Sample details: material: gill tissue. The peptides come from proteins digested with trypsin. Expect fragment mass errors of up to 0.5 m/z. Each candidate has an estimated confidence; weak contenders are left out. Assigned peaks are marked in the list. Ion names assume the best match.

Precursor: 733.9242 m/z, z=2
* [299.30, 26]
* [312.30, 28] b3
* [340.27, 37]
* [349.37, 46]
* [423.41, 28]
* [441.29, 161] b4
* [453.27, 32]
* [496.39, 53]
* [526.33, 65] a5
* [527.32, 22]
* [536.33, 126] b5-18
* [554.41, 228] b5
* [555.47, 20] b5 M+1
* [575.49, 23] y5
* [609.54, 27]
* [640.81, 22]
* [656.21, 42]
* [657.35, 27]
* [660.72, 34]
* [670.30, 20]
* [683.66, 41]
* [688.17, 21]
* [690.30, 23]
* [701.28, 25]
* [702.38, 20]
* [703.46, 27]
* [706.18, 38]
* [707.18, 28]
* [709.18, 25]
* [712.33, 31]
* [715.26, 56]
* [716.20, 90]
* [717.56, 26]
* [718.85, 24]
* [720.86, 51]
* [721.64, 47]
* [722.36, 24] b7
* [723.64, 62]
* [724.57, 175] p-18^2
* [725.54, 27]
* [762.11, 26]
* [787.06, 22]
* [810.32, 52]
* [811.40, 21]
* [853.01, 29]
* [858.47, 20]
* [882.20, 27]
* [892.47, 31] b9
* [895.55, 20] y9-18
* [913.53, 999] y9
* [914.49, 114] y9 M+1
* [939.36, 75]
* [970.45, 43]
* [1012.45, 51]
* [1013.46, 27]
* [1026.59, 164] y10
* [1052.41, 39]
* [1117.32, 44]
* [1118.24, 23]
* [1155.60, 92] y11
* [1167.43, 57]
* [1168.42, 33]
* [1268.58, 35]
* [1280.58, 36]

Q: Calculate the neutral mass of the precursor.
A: By the relation M = (m/z − 1.00728) × 2, M is 1465.834 Da.

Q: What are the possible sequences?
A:
- TPIEIPAGIEVSLK - 99%

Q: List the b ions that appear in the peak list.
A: b3, b4, b5, b7 and b9.

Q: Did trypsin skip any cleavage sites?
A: No missed sites.

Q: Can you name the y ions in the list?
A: y5, y9, y10 and y11.